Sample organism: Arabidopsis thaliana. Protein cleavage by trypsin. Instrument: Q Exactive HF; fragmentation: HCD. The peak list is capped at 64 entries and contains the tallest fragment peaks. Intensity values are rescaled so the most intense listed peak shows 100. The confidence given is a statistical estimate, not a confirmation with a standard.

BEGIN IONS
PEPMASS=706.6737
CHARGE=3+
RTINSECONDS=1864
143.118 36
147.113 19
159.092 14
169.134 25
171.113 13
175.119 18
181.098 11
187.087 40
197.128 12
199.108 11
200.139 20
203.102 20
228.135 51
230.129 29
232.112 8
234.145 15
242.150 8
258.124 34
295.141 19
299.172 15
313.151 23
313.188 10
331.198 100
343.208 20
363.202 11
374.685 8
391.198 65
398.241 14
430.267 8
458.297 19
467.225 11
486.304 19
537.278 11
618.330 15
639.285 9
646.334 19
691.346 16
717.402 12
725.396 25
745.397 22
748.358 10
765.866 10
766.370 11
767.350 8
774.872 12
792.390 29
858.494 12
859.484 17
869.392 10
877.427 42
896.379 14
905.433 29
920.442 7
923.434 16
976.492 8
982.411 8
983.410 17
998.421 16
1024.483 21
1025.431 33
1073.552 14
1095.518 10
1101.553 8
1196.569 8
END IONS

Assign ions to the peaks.
y3 = 331.20; b2 = 258.12; a2 = 230.13; y7 = 792.39; int. PTN = 313.15; y9 = 1024.48; y1 = 147.11; int. PTN-H2O = 295.14; y6 = 691.35; y8 = 923.43; y2 = 234.15; imm(W) = 159.09; y15^2 = 774.87; y15-H2O^2 M+1 = 766.37; int. PTNPG = 467.23; y15-H2O^2 = 765.87; y3-H2O = 313.19; y10 = 1095.52; y4 = 430.27; y11 = 1196.57

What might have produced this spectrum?
AWPTNPGPTTATMTC[+57.0215]TVPSK
Match confidence: 99%

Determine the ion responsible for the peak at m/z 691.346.
Ion y6 is the peak at m/z 691.346: the last 6 residues (CTVPSK), charge 1+.

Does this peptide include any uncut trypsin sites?
No missed cleavages.

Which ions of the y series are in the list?
y1, y2, y3, y4, y6, y7, y8, y9, y10, y11 and y15.